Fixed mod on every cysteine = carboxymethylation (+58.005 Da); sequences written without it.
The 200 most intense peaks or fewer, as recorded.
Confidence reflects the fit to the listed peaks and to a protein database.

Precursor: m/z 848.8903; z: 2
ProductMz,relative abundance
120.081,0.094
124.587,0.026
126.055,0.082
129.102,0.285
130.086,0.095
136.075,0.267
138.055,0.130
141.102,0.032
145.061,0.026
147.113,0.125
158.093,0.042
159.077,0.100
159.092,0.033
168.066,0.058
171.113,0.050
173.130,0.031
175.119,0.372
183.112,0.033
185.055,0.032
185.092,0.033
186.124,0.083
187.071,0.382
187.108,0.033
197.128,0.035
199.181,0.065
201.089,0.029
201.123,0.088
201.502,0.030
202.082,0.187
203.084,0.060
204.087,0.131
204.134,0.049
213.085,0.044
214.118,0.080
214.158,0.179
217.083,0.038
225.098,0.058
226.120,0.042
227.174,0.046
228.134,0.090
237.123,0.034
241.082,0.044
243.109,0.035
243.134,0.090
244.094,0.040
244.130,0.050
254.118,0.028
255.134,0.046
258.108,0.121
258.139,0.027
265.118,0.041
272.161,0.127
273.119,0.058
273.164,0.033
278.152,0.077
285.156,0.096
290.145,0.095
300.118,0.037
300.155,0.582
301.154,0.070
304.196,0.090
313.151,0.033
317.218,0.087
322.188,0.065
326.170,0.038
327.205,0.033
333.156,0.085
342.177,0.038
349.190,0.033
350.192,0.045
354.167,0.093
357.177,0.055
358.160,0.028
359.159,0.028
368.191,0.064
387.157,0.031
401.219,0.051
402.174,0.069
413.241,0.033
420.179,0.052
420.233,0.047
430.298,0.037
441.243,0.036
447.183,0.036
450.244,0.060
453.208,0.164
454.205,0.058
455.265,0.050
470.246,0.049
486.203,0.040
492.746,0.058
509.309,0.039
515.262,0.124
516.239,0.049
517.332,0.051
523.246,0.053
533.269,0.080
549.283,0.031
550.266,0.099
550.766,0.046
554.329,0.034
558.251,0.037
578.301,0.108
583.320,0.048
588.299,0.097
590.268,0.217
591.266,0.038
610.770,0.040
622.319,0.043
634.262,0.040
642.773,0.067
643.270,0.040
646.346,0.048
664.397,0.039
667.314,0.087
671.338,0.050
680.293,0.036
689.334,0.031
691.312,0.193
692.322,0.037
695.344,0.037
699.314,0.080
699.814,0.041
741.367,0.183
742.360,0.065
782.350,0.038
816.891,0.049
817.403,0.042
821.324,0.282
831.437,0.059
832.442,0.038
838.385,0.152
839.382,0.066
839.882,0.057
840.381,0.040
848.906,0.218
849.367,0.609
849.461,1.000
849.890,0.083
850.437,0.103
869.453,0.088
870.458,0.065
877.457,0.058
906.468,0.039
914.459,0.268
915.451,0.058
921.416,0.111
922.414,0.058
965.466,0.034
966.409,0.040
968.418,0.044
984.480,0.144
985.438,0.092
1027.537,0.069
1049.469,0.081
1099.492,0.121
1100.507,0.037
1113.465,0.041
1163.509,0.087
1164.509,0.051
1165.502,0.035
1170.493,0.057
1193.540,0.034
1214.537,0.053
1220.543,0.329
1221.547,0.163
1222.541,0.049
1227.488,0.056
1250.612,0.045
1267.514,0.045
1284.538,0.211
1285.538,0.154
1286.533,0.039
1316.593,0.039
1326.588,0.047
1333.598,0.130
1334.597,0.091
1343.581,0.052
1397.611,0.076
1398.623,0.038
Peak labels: y1 (175.119) | y2 (290.145) | y3 (453.208) | y4 (590.268) | y5 (691.312) | y6 (838.385) | y8 (1113.465) | y10 (1284.538) | y10(2+) (642.773) | y11 (1397.611) | y11(2+) (699.314) | b2 (187.071) | b3 (300.155) | b4 (413.241) | y1-17 (158.093) | y2-17 (273.119) | y7-64 (921.416) | y10-64 (1220.543) | y10-17 (1267.514) | y10-64(2+) (610.770) | y10-17(2+) (634.262) | y11-64(2+) (667.314) | a2 (159.077) | a3 (272.161) | precursor-64(2+) (816.891) | internal LGN (285.156) | internal THY (402.174) | immonium F (120.081) | immonium Y (136.075) | a3 M+1 (273.164) | y10(2+) M+1 (643.270) | y5 M+1 (692.322) | y11(2+) M+1 (699.814) | y6 M+1 (839.382) | y6 M+2 (840.381) | y7-64 M+1 (922.414) | y10-64 M+1 (1221.547) | y10-64 M+2 (1222.541) | y10 M+1 (1285.538) | y10 M+2 (1286.533) | y11 M+1 (1398.623)
Possible peptides:
1. DAILGNQM[+15.9949]FTHYDR 0.99
Modifications: oxidation on M8 | Calculated monoisotopic mass: 1695.7675 Da | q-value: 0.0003 | Termini: one end was not made by the enzyme | Order not fixed by the main ion series: D1-A2, G5-N6, Q7-M8

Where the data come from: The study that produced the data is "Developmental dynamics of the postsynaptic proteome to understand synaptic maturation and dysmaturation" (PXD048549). The study covers Callithrix jacchus and Mus musculus. Proteins were cut into peptides with trypsin. Fragmentation: HCD; instrument: Q Exactive HF-X.